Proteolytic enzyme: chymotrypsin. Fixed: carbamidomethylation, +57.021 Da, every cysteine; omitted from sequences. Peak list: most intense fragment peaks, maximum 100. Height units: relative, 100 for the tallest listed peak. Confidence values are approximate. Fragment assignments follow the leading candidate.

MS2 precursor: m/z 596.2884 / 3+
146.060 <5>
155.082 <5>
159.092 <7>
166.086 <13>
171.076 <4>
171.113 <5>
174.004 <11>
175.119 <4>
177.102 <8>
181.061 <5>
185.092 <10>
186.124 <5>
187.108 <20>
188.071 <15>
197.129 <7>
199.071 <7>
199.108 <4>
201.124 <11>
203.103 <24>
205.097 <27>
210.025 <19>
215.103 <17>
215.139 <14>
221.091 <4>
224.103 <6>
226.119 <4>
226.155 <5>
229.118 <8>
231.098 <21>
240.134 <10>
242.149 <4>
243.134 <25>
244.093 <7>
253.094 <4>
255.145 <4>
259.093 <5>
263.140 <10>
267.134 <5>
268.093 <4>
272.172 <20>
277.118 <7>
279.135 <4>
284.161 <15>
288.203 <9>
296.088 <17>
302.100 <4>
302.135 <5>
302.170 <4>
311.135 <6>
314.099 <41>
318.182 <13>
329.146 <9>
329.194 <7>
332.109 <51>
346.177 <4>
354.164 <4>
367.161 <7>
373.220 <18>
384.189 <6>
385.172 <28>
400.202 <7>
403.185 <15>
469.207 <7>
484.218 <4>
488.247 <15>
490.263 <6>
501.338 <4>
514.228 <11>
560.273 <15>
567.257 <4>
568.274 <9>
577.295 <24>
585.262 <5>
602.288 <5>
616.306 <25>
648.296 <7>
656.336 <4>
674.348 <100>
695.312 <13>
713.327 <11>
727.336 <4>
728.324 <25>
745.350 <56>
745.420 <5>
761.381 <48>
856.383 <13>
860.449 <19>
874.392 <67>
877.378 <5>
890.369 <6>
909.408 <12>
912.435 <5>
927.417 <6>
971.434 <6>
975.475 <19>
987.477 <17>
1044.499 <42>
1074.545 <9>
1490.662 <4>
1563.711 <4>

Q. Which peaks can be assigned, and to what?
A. internal VSP (284.16); y2 (288.20); internal DVS (302.14); internal PSGS (329.15); b4-NH3 (367.16); b4 (384.19); y4 (490.26); internal PSGSGQ (514.23); y5-NH3 (560.27); b7-H2O (567.26); y5 (577.30); b7 (585.26); y6-H2O (656.34); y6 (674.35); b8-H2O (695.31); b8 (713.33); y7 (761.38); y8 (860.45); b10-H2O (909.41); b10 (927.42); y9 (975.48); y10 (1074.55)

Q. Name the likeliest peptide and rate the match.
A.
* QAPSGSGQVDVSPSSDRL, 99%